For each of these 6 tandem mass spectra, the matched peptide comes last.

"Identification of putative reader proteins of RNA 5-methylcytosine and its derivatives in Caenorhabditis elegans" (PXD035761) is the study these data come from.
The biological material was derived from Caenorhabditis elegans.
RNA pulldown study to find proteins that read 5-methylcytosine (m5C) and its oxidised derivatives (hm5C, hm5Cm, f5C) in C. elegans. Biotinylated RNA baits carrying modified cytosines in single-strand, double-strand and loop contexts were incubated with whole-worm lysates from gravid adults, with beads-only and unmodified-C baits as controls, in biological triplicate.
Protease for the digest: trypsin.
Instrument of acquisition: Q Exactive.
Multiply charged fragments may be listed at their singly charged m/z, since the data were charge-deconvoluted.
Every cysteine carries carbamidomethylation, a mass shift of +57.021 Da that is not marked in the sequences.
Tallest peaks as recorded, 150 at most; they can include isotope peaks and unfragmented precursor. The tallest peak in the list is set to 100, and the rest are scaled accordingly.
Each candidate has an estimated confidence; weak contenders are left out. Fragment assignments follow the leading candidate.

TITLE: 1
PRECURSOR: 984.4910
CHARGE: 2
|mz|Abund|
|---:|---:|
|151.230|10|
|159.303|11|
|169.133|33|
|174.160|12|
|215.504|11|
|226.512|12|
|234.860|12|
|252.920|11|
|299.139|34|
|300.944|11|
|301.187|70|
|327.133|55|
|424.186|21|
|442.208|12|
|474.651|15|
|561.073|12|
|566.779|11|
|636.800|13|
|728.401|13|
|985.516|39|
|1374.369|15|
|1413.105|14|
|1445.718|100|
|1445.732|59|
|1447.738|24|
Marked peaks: 301.187 is y3+ +PGK; 728.401 is y8+; 1445.732 is y15+; 327.133 is b2+ +YY; 424.186 is b3+ +P; 299.139 is a2+
Interpretation: YYPVPYESGLAGEGLAPGK
Estimated confidence: high
Molecular formula: C92H134N20O28
Precursor error: -0.1 ppm
Cleavages seen: 5 of 18

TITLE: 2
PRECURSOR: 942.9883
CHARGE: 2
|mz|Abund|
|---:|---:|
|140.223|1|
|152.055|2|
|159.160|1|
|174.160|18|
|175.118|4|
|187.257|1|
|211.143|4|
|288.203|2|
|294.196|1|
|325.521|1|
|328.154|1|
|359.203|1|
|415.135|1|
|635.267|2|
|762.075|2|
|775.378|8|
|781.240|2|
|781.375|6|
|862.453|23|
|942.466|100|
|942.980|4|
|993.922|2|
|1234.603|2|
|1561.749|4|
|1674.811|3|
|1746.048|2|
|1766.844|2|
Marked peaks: 175.118 is y1+ +R; 359.203 is y3+ +SP; 775.378 is y7+; 1234.603 is y12+; 1561.749 is y15+ +PTE; 781.375 is y15++; 211.143 is b2+ +IP; 942.980 is precursor++
Interpretation: IPLPTESTSALPFGDSPR
Estimated confidence: high
Molecular formula: C84H133N21O28
Precursor error: -0.4 ppm
Cleavages seen: 6 of 17

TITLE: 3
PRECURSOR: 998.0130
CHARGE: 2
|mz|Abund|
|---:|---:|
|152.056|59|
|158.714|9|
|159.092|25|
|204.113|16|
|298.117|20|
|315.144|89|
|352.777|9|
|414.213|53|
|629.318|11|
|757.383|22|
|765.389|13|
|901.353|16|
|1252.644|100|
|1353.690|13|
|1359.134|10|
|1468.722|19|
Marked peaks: 629.318 is y5+; 757.383 is y6+ +Q; 1252.644 is y11+; 1353.690 is y12+ +T; 1468.722 is y13+ +D; 315.144 is b2+ +WQ; 414.213 is b3+ +V; 298.117 is b2-NH3+; 159.092 is immonium W
Interpretation: WQVIDTPGILDQPLEDR
Estimated confidence: high
Molecular formula: C89H139N23O29
Precursor error: +0.3 ppm
Cleavages seen: 7 of 16

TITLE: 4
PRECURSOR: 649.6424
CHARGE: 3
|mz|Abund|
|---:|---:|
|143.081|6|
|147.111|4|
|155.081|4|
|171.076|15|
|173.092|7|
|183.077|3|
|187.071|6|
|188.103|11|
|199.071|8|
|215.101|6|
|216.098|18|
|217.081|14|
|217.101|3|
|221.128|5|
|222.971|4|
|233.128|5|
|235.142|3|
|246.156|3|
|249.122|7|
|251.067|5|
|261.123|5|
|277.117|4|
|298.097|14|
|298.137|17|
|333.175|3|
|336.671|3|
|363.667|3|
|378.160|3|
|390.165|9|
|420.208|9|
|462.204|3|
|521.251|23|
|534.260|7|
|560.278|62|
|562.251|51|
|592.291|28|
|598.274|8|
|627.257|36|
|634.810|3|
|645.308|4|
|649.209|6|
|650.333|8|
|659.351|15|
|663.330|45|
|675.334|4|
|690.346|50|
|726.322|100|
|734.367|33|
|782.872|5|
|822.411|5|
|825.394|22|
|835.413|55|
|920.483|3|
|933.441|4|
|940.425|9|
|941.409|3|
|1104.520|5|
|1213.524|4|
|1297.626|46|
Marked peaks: 147.111 is y1+ +K; 333.175 is y3+ +GE; 420.208 is y4+ +S; 521.251 is y5+ +T; 592.291 is y6+ +A; 663.330 is y7+ +A; 734.367 is y8+ +A; 835.413 is y9+ +T; 298.097 is b2+ +CH; 627.257 is b5+ +DTL; 726.322 is b6+ +V; 363.667 is b6++; 825.394 is b7+ +V; 940.425 is b8+ +D; 645.308 is y7-H2O+; 1104.520 is y12-H2O+; 598.274 is b11-H2O++; 143.081 is int AA; 155.081 is int TA-H2O; 173.092 is int TA; 187.071 is int GE; 199.071 is int DT-H2O; 215.101 is int VD; 217.081 is int DT
Interpretation: CHDTLVVDTATAAATSGEK
Estimated confidence: very high
Molecular formula: C79H131N23O32S
Precursor error: +0.1 ppm
Cleavages seen: 13 of 18

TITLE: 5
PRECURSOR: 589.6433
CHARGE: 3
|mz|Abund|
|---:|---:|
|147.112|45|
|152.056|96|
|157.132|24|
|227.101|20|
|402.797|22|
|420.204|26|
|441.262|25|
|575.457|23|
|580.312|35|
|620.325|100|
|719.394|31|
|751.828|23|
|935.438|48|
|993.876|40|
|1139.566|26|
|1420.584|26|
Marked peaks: 147.112 is y1+ +K; 420.204 is y4+ +SGE; 620.325 is y6+ +SL; 719.394 is y7+ +V; 580.312 is b5+; 935.438 is b8+ +PEE; 227.101 is int EP
Interpretation: HILSEPEEIVSLSGEK
Estimated confidence: high
Molecular formula: C77H127N19O28
Precursor error: -1.0 ppm
Cleavages seen: 6 of 15

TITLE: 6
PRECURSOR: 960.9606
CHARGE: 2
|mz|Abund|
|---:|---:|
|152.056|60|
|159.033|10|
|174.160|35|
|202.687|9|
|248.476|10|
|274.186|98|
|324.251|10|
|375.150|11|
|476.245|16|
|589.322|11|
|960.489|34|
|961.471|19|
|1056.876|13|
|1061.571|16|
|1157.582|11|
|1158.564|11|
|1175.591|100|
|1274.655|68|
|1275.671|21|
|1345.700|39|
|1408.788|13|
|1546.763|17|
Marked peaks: 274.186 is y2+ +VR; 476.245 is y4+ +SD; 589.322 is y5+ +L; 1175.591 is y10+; 1274.655 is y11+ +V; 1345.700 is y12+ +A; 1546.763 is y14+ +SN; 375.150 is b4+; 1157.582 is y10-H2O+; 1158.564 is y10-NH3+
Interpretation: ASDTSNAVNTEEILSDVR
Estimated confidence: high
Molecular formula: C77H129N23O34
Precursor error: -0.3 ppm
Cleavages seen: 7 of 17